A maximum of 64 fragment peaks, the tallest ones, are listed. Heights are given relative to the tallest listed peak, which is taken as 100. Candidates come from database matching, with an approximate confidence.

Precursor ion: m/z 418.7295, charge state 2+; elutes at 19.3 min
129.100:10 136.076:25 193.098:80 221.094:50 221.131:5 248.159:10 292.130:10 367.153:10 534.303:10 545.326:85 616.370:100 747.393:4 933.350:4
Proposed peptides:
1. GYAPSITK - fairly confident, 90%
Mods: none; Formula: C38H61N9O12; Calculated mass: 835.4440 Da; Bonds covered: 3 of 7; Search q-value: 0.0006; Residues the ladder does not order: G1-Y2, P4-I6, T7-K8
Identified fragments:
imm. Y	136.076
a2	193.098
b2	221.094
y2	248.159
b3	292.130
y5	545.326
y6	616.370

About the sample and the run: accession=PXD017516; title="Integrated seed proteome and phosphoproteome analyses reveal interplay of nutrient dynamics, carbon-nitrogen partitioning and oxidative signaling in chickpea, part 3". The sample originates from Cicer arietinum. The enzyme used for digestion was trypsin. Acquired on TripleTOF 6600.